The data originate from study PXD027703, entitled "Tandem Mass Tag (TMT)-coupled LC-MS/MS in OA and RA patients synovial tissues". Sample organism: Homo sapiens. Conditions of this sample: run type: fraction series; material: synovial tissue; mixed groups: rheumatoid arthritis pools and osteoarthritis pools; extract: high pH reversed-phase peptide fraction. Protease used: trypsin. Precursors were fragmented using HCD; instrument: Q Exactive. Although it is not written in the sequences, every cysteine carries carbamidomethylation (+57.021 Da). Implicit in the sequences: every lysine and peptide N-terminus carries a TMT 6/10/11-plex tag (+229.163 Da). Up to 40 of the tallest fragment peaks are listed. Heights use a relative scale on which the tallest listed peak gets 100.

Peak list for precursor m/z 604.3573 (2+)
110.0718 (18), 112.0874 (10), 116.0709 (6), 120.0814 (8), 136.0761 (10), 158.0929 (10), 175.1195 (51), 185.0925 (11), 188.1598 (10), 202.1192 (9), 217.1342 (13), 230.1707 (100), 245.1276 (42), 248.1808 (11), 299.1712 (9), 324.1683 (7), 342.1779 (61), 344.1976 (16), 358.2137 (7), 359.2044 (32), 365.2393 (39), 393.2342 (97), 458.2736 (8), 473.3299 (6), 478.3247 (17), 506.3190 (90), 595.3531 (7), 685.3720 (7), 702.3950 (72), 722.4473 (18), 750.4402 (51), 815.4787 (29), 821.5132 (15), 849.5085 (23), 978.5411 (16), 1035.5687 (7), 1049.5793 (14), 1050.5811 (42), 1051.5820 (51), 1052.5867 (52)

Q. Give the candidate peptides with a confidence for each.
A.
  YLPFVPSR	confident

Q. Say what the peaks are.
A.
mz,ion
112.0874,imm(R-NH3)
120.0814,imm(F)
136.0761,imm(Y)
158.0929,y1-NH3
175.1195,y1
185.0925,int. PS
230.1707,intact tag
245.1276,y2-NH3
342.1779,y3-NH3
344.1976,int. PFV
358.2137,int. LPF
359.2044,y3
365.2393,a1
393.2342,b1
458.2736,y4
478.3247,a2
506.3190,b2
595.3531,precursor-H2O++
685.3720,y6-NH3
702.3950,y6
722.4473,a4
750.4402,b4
815.4787,y7
821.5132,a5
849.5085,b5

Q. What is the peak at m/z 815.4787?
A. m/z 815.4787 is y7: the last 7 residues (LPFVPSR), charge 1+.

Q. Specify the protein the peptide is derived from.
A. Fibromodulin (FMOD, Q06828), residues 99 to 106.